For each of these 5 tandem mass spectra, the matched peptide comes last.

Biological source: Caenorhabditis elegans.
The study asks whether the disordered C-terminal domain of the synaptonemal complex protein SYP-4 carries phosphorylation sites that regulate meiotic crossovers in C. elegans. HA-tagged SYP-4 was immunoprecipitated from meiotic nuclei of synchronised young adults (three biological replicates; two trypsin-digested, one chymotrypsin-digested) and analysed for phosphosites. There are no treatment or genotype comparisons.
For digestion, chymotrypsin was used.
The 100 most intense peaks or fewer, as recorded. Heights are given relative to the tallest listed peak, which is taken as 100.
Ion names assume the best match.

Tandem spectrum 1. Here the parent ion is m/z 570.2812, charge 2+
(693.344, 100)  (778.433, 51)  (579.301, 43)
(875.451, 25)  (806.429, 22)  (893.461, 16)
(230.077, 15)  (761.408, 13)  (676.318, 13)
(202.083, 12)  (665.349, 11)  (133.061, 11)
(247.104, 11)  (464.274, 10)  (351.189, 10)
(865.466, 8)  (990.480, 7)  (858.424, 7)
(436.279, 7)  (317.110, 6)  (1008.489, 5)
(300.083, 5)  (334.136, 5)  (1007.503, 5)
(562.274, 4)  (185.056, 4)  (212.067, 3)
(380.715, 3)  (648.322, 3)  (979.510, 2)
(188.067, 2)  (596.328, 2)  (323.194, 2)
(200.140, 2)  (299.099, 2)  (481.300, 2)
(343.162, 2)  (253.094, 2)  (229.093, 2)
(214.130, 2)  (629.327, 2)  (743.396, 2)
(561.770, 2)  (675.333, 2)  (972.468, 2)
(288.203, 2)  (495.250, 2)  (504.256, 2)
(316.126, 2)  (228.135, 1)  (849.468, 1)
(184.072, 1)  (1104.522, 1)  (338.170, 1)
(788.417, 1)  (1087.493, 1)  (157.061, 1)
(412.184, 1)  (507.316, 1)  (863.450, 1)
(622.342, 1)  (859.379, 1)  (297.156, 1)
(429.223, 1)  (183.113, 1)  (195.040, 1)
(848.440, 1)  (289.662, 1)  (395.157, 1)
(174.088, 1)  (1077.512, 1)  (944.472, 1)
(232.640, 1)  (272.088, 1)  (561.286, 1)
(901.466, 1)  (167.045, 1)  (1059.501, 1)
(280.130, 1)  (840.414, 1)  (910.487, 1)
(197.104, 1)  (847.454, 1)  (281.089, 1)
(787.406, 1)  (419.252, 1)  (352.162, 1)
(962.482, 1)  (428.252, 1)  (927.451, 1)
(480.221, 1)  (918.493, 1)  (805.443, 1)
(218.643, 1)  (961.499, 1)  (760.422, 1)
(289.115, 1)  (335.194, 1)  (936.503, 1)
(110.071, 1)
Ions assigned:
110.071	immonium H
133.061	y1+
174.088	internal SN-CO
184.072	internal SN-H2O
197.104	b2-NH3+
200.140	internal NI-CO
202.083	internal SN
214.130	b2+
228.135	internal NI
229.093	y2-H2O+
230.077	y2-NH3+
247.104	y2+
316.126	y3-H2O+
317.110	y3-NH3+
323.194	a3+
334.136	y3+
338.170	b6-H2O++
343.162	internal LDN
351.189	b3+
436.279	a4+
464.274	b4+
480.221	internal HLDN
495.250	b9-H2O++
504.256	b9++
561.770	p-NH3++
562.274	b5-NH3+
579.301	b5+
665.349	a6+
675.333	b6-H2O+
676.318	b6-NH3+
693.344	b6+
778.433	a7+
788.417	b7-H2O+
806.429	b7+
865.466	a8+
875.451	b8-H2O+
893.461	b8+
979.510	a9+
990.480	b9-NH3+
1007.503	b9+
Rank 1: RGHLDNISNN (0.99)

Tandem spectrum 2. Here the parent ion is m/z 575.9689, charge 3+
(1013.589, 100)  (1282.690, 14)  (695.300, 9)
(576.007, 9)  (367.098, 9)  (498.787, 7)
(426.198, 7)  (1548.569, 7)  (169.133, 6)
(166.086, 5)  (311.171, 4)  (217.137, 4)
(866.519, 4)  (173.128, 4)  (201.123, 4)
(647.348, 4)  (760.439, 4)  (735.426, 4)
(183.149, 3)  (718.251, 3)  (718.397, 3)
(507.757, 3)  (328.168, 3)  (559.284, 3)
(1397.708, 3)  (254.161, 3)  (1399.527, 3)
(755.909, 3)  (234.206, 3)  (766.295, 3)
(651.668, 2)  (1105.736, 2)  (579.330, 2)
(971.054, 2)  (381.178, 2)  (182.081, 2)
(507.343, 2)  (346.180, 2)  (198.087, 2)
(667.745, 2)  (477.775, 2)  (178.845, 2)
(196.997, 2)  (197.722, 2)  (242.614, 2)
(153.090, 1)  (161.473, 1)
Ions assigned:
166.086	y1+
173.128	internal SL-CO
198.087	b2-H2O+
201.123	internal SL
254.161	internal PR
311.171	b3-H2O+
426.198	b4-H2O+
498.787	y8-NH3++
647.348	y5+
695.300	b7-H2O+
735.426	internal PRLPDR
755.909	y13++
760.439	y6+
1013.589	y8+
1282.690	y11+
1397.708	y12+
Rank 1: QSLDGPDPRLPDRLF (0.99)

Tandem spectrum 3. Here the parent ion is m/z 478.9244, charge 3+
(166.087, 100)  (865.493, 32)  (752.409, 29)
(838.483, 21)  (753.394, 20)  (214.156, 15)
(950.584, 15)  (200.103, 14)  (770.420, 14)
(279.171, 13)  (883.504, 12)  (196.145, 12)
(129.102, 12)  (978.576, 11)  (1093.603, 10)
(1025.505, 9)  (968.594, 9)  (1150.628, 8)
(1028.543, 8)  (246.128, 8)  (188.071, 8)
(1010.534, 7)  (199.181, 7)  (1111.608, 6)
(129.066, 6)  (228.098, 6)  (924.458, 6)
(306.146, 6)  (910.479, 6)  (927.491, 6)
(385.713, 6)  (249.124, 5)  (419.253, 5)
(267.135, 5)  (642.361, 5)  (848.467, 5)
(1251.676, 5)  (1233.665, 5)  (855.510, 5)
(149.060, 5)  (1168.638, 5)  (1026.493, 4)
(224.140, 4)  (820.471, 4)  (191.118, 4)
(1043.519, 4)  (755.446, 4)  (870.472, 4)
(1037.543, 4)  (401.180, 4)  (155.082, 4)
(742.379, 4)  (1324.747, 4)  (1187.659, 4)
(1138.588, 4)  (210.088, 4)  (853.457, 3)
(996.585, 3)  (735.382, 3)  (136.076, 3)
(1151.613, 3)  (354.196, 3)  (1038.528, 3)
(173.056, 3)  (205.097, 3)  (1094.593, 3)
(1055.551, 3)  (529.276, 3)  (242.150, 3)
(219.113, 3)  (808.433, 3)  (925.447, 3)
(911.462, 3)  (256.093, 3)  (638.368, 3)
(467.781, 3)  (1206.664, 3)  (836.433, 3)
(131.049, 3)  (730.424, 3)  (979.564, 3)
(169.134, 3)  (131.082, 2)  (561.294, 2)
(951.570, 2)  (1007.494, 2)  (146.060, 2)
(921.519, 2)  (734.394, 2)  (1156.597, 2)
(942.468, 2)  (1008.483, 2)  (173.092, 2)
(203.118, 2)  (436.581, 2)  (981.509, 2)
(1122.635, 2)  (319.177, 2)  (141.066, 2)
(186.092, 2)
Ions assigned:
166.087	y1+
173.056	internal DG
214.156	a2+
224.140	b2-H2O+
242.150	b2+
249.124	y2-H2O+
267.135	y2+
306.146	y3-H2O+
385.713	b6++
401.180	internal RED
529.276	internal KRED
638.368	b5-NH3+
752.409	b6-H2O+
753.394	b6-NH3+
770.420	b6+
855.510	a7+
865.493	b7-H2O+
883.504	b7+
968.594	a8+
978.576	b8-H2O+
979.564	b8-NH3+
996.585	b8+
1093.603	b9-H2O+
1094.593	b9-NH3+
1111.608	b9+
1150.628	b10-H2O+
1151.613	b10-NH3+
1168.638	b10+
1251.676	b11-H2O+
Rank 1: QIKREDLIDGTF (0.99)

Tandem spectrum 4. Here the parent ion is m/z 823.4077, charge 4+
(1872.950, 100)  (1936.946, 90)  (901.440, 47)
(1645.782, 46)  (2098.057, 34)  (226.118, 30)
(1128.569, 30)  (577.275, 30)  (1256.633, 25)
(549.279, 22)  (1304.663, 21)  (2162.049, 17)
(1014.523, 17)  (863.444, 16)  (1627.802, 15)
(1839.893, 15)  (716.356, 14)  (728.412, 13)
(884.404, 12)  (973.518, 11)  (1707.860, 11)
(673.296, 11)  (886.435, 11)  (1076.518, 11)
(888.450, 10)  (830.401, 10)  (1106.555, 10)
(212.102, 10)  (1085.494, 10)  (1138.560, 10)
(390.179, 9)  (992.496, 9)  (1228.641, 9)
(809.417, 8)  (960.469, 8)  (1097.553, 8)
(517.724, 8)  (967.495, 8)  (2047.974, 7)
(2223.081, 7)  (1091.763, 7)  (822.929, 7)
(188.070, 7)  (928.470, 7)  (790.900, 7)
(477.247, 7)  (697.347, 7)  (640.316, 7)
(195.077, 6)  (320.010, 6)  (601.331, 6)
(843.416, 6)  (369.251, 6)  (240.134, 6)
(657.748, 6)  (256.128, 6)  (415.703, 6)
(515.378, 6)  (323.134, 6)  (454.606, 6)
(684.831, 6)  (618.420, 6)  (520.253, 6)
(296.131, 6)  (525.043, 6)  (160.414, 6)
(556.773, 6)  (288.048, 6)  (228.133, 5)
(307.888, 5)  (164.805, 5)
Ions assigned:
240.134	b2-NH3+
256.128	internal PGT
415.703	b8++
520.253	y4-CH4SO+
601.331	b6+
684.831	y11++
716.356	b7+
830.401	b8+
884.404	b9-NH3+
901.440	b9+
960.469	y17-NH3++
1014.523	b10+
1106.555	y20-CH4SO++
1128.569	b11+
1138.560	y20++
1304.663	y11-CH4SO+
1707.860	b17+
1839.893	y16+
1872.950	y17-CH4SO+
1936.946	y17+
2047.974	y18-NH3+
2098.057	y19-CH4SO+
2162.049	y19+
Rank 1: KQGSSLDNAINPQPGTVVDTTVTRPERM[Oxidation]DF at M+1 (0.90)

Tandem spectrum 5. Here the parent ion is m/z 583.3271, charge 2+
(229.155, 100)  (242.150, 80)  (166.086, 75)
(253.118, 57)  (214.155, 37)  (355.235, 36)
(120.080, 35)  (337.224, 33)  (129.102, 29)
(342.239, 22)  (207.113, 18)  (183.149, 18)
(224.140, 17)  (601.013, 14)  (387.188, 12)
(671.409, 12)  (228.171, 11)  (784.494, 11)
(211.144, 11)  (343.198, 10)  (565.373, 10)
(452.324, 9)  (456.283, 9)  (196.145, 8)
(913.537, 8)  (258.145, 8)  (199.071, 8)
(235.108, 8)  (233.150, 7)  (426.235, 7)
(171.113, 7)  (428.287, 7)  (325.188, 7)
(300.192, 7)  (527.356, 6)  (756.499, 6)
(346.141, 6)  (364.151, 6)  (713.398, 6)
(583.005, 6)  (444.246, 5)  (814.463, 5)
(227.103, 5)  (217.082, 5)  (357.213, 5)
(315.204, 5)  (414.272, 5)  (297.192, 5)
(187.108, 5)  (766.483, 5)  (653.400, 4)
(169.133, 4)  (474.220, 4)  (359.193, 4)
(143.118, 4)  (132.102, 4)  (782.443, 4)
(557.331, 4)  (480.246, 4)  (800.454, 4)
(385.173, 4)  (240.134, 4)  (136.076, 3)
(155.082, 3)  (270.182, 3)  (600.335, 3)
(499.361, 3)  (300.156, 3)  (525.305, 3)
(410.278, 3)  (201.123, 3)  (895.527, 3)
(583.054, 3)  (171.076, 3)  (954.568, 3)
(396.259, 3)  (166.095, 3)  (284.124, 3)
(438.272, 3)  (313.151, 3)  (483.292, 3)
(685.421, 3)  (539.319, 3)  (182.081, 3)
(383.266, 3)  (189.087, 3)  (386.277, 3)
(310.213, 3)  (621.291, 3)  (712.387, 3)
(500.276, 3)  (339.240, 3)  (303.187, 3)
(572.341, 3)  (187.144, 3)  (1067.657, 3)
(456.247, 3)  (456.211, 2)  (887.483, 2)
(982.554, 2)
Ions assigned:
120.080	immonium F
166.086	y1+
211.144	b2-NH3+
228.171	b2+
235.108	y2-H2O+
240.134	internal ISG-H2O
253.118	y2+
258.145	internal ISG
297.192	b3-H2O+
300.156	internal GLE
300.192	internal SVI
315.204	b3+
357.213	internal VISG
364.151	y3-H2O+
386.277	a4+
387.188	internal SGLE
396.259	b4-H2O+
414.272	b4+
428.287	internal KSVI
499.361	a5+
527.356	b5+
621.291	y6-H2O+
653.400	b7-H2O+
671.409	b7+
756.499	a8+
766.483	b8-H2O+
784.494	b8+
895.527	b9-H2O+
913.537	b9+
982.554	b10-H2O+
Rank 1: VKSVISGLESF (0.99)